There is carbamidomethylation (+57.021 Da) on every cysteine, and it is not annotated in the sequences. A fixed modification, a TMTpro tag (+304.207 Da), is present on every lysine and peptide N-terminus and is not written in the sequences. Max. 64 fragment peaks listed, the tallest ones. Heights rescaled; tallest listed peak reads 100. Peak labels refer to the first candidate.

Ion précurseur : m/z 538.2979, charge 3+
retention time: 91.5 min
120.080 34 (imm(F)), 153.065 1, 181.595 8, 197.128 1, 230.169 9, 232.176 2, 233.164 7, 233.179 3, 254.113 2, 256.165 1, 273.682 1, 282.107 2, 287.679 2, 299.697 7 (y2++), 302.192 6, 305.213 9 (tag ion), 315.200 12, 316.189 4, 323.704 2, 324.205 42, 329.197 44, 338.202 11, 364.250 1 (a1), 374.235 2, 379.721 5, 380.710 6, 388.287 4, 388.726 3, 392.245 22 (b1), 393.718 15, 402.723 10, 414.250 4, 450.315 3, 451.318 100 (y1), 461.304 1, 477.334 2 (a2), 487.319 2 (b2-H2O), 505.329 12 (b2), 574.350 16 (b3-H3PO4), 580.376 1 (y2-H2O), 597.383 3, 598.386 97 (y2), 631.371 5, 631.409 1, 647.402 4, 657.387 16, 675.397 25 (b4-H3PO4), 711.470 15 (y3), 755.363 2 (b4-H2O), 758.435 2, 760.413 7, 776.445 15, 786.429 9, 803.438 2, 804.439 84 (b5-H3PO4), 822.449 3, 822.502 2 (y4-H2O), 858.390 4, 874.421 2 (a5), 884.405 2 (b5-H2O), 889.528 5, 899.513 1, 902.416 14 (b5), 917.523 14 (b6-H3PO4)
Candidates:
1. SLS(ph)TELFK (0.98)
Modifications: phosphorylation on S3
Calculated monoisotopic mass: 1611.8770 Da
Precursor mass error: -3.2 ppm
Share of listed intensity explained: 62%
Order taken from the database: S3-E5

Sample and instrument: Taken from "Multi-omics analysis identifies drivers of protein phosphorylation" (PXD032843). organism=Mus musculus. Digest: trypsin. Acquired with HCD fragmentation.